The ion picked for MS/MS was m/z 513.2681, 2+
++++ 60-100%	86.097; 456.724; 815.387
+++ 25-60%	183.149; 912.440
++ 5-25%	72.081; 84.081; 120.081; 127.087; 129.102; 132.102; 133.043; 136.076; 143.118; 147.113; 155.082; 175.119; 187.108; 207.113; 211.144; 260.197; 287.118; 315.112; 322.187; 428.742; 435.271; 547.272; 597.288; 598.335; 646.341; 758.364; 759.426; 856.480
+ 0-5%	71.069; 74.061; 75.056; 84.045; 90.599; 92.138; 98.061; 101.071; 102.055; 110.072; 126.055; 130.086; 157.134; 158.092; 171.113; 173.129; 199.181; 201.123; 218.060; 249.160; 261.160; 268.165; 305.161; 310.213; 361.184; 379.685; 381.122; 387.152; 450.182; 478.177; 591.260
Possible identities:
1. LPGC(+57.02)YLFR, probability 99%
Modifications: carbamidomethylation on C4
Elemental formula: C48H72N12O11S
Mass error: +5.1 ppm
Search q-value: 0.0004
Protein match: Phosphoenolpyruvate carboxykinase [GTP] (pckG, L7VR03)
Protein positions: 59-66
Protein's organism: Thermoclostridium stercorarium
Neutral mass: 1024.522 Da
Order not shown by the fragments: none
Peaks accounted for: 175.119 (y1) | 322.187 (y2) | 435.271 (y3) | 598.335 (y4) | 758.364 (y5) | 379.685 (y5^2) | 815.387 (y6) | 912.440 (y7) | 456.724 (y7^2) | 211.144 (b2) | 268.165 (b3) | 591.260 (b5) | 158.092 (y1-NH3) | 305.161 (y2-NH3) | 183.149 (a2) | 127.087 (internal PG-CO) | 155.082 (internal PG) | 218.060 (internal GC(+57.02)) | 261.160 (internal LF) | 315.112 (internal PGC(+57.02)) | 381.122 (internal GC(+57.02)Y) | 478.177 (internal PGC(+57.02)Y) | 86.097 (immonium L/I) | 120.081 (immonium F) | 133.043 (immonium C(cam)) | 136.076 (immonium Y)

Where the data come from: Sample conditions: organism: SEM1b microbial consortium (Ruminiclostridium thermocellum, Coprothermobacter proteolyticus, Methanothermobacter thermautotrophicus and others); material: cells from culture; medium: spruce cellulose medium; time: 38 h. Peptides were generated by digestion with trypsin. Instrument: Q Exactive; fragmentation: HCD.